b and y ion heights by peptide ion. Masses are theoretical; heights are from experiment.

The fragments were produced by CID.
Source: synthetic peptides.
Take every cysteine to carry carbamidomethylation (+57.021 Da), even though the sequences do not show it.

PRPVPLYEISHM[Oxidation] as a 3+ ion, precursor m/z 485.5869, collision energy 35
166.05 | 3 <y1+>
225.64 | 1 <b4++>
252.12 | 2 <y4++>
254.16 | 2 <b2+>
274.17 | 30 <b5++>
303.11 | 11 <y2+>
316.64 | 21 <y5++>
330.71 | 29 <b6++>
390.14 | 54 <y3+>
398.17 | 88 <y6++>
412.24 | 100 <b7++>
450.28 | 23 <b4+>
476.77 | 85 <b8++>
503.23 | 70 <y4+>
533.31 | 43 <b9++>
576.82 | 13 <b10++>
632.27 | 53 <y5+>
645.35 | 18 <b11++>
660.42 | 61 <b6+>
795.33 | 28 <y6+>
823.48 | 11 <b7+>
908.42 | 2 <y7+>
952.53 | 9 <b8+>

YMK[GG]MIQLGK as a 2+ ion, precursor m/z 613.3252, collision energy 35
204.13 | 15 <y2+>
295.11 | 11 <b2+>
317.22 | 29 <y3+>
345.20 | 1 <y6++>
445.28 | 38 <y4+>
466.27 | 99 <y7++>
531.79 | 50 <y8++>
537.25 | 65 <b3+>
540.27 | 1 <b8++>
558.36 | 44 <y5+>
668.29 | 20 <b4+>
689.40 | 100 <y6+>
781.37 | 35 <b5+>
909.43 | 25 <b6+>
931.54 | 93 <y7+>
1022.52 | 32 <b7+>
1062.58 | 4 <y8+>
1079.54 | 9 <b8+>

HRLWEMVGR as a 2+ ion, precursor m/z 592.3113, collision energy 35
175.12 | 5 <y1+>
231.63 | 3 <y4++>
232.14 | 5 <y2+>
294.17 | 24 <b2+>
296.15 | 3 <y5++>
297.17 | 1 <b4++>
331.21 | 6 <y3+>
361.69 | 8 <b5++>
389.19 | 8 <y6++>
407.25 | 5 <b3+>
427.21 | 31 <b6++>
445.73 | 100 <y7++>
462.25 | 74 <y4+>
476.74 | 13 <b7++>
523.78 | 22 <y8++>
722.37 | 60 <b5+>
777.37 | 37 <y6+>
853.41 | 18 <b6+>
890.46 | 96 <y7+>
952.48 | 18 <b7+>
1009.50 | 28 <b8+>
1046.56 | 12 <y8+>

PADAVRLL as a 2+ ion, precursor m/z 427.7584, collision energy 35
169.10 | 24 <b2+>
245.19 | 2 <y2+>
284.12 | 22 <b3+>
305.67 | 7 <b6++>
355.16 | 15 <b4+>
362.21 | 19 <b7++>
401.29 | 15 <y3+>
454.23 | 4 <b5+>
500.36 | 23 <y4+>
571.39 | 24 <y5+>
610.33 | 3 <b6+>
686.42 | 100 <y6+>
723.41 | 3 <b7+>
757.46 | 33 <y7+>

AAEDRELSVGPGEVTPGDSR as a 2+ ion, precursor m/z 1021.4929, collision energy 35
514.75 | 3 <b10++>
531.25 | 8 <y5+>
543.25 | 4 <b5+>
632.30 | 5 <y6+>
672.29 | 3 <b6+>
731.37 | 12 <y7+>
785.38 | 4 <b7+>
828.42 | 81 <y16++>
860.41 | 1 <y8+>
872.41 | 3 <b8+>
885.93 | 38 <y17++>
917.43 | 2 <y9+>
950.46 | 2 <y18++>
971.48 | 11 <b9+>
985.97 | 1 <y19++>
1014.49 | 1 <y10+>
1028.50 | 2 <b10+>
1071.51 | 16 <y11+>
1125.55 | 2 <b11+>
1170.57 | 4 <y12+>
1182.57 | 2 <b12+>
1257.61 | 7 <y13+>
1311.62 | 14 <b13+>
1370.69 | 7 <y14+>
1410.69 | 6 <b14+>
1499.73 | 4 <y15+>
1511.73 | 10 <b15+>
1780.83 | 100 <b18+>
1867.87 | 2 <b19+>

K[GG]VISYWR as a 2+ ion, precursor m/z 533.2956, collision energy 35
175.12 | 2 <y1+>
342.21 | 27 <b2+>
361.20 | 13 <y2+>
455.30 | 32 <b3+>
524.26 | 19 <y3+>
542.33 | 3 <b4+>
611.29 | 54 <y4+>
705.39 | 8 <b5+>
724.38 | 100 <y5+>
823.45 | 6 <y6+>
891.47 | 4 <b6+>

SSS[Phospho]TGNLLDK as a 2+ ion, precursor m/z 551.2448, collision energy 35
175.07 | 6 <b2+>
262.14 | 71 <y2+>
301.68 | 3 <y5++>
330.19 | 3 <y6++>
342.07 | 14 <b3+>
375.22 | 49 <y3+>
380.71 | 13 <y7++>
443.12 | 19 <b4+>
464.21 | 19 <y8++>
488.31 | 41 <y4+>
500.14 | 10 <b5+>
602.35 | 31 <y5+>
614.18 | 20 <b6+>
659.37 | 100 <y6+>
727.27 | 15 <b7+>
760.42 | 68 <y7+>
840.35 | 30 <b8+>
927.42 | 9 <y8+>
955.38 | 32 <b9+>

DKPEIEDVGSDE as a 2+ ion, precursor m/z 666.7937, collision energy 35
244.13 | 11 <b2+>
263.09 | 21 <y2+>
341.18 | 1 <b3+>
350.12 | 5 <y3+>
407.14 | 37 <y4+>
470.22 | 9 <b4+>
492.24 | 2 <b9++>
506.21 | 23 <y5+>
535.75 | 2 <b10++>
583.31 | 50 <b5+>
593.27 | 29 <b11++>
609.28 | 3 <y11++>
621.24 | 34 <y6+>
712.35 | 37 <b6+>
750.28 | 55 <y7+>
827.38 | 31 <b7+>
863.36 | 14 <y8+>
926.45 | 100 <b8+>
983.47 | 19 <b9+>
1070.50 | 33 <b10+>
1089.46 | 94 <y10+>
1185.53 | 23 <b11+>

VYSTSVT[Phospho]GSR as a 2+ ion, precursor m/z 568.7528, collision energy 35
175.12 | 2 <y1+>
262.15 | 2 <y2+>
263.14 | 35 <b2+>
319.17 | 9 <y3+>
350.17 | 10 <b3+>
451.22 | 4 <b4+>
500.19 | 15 <y4+>
519.22 | 12 <y9++>
538.25 | 6 <b5+>
599.25 | 13 <y5+>
637.32 | 3 <b6+>
686.29 | 18 <y6+>
787.33 | 18 <y7+>
874.37 | 100 <y8+>
875.35 | 31 <b8+>
1037.43 | 3 <y9+>

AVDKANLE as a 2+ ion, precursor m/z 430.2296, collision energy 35
148.06 | 13 <y1+>
171.11 | 27 <b2+>
261.14 | 10 <y2+>
286.14 | 3 <b3+>
356.70 | 4 <b7++>
375.19 | 2 <y3+>
394.71 | 6 <y7++>
414.23 | 4 <b4+>
446.22 | 2 <y4+>
485.27 | 3 <b5+>
574.32 | 5 <y5+>
599.31 | 11 <b6+>
689.35 | 100 <y6+>
712.40 | 39 <b7+>
788.41 | 1 <y7+>

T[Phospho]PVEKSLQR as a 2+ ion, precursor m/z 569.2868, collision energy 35
175.12 | 1 <y1+>
316.20 | 1 <y5++>
380.72 | 3 <y6++>
416.26 | 2 <y3+>
430.25 | 50 <y7++>
478.78 | 100 <y8++>
503.29 | 6 <y4+>
507.19 | 1 <b4+>
631.39 | 5 <y5+>
760.43 | 15 <y6+>
859.50 | 1 <y7+>
956.55 | 1 <y8+>

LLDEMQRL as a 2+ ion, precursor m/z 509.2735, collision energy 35
227.18 | 26 <b2+>
288.20 | 11 <y2+>
342.20 | 10 <b3+>
396.19 | 4 <y6++>
416.26 | 16 <y3+>
443.73 | 29 <b7++>
452.73 | 10 <y7++>
471.24 | 9 <b4+>
547.30 | 16 <y4+>
602.29 | 6 <b5+>
676.34 | 13 <y5+>
730.34 | 5 <b6+>
791.37 | 100 <y6+>
886.45 | 3 <b7+>
904.46 | 4 <y7+>

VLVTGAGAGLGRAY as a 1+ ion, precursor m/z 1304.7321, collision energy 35
409.22 | 4 <y3+>
413.28 | 1 <b4+>
466.24 | 6 <y4+>
470.30 | 2 <b5+>
541.33 | 3 <b6+>
579.32 | 4 <y5+>
598.36 | 4 <b7+>
636.35 | 8 <y6+>
669.39 | 5 <b8+>
707.38 | 8 <y7+>
726.41 | 7 <b9+>
764.40 | 11 <y8+>
835.44 | 11 <y9+>
839.50 | 6 <b10+>
892.46 | 24 <y10+>
896.52 | 4 <b11+>
993.51 | 12 <y11+>
1052.62 | 100 <b12+>
1092.58 | 11 <y12+>
1123.66 | 46 <b13+>
1205.66 | 3 <y13+>

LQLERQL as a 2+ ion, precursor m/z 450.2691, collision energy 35
242.15 | 49 <b2+>
329.70 | 2 <y5++>
355.23 | 10 <b3+>
384.72 | 20 <b6++>
393.73 | 9 <y6++>
416.26 | 6 <y3+>
484.28 | 2 <b4+>
545.30 | 21 <y4+>
640.38 | 2 <b5+>
658.39 | 100 <y5+>
768.44 | 3 <b6+>
786.45 | 2 <y6+>